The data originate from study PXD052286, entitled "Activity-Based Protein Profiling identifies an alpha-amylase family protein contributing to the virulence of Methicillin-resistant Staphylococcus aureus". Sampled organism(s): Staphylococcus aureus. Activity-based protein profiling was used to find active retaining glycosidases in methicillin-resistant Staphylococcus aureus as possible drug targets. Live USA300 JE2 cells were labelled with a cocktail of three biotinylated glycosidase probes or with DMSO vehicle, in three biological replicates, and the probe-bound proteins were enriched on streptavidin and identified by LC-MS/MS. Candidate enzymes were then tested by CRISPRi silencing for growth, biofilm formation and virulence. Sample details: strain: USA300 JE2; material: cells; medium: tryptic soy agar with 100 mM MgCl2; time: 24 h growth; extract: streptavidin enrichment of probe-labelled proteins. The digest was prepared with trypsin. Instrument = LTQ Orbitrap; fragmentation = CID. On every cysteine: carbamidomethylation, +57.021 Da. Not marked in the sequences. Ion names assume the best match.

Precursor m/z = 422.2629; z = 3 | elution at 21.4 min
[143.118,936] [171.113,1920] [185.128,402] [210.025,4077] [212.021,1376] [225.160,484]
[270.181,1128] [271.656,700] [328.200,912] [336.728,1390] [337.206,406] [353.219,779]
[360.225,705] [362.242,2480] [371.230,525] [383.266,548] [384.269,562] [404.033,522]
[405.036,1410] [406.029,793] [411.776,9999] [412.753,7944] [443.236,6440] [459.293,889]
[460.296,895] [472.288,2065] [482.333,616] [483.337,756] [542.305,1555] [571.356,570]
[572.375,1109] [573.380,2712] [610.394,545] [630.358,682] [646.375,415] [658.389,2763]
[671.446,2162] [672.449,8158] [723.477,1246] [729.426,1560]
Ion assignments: 443.236 -> y4+; 542.305 -> y5+; 271.656 -> y5++; 328.200 -> y6++; 270.181 -> b5++; 610.394 -> b6+; 723.477 -> b7+; 362.242 -> b7++; 411.776 -> b8++; 383.266 -> int VAIV
Possible identities:
  TKPIVAIVGRPN (0.60)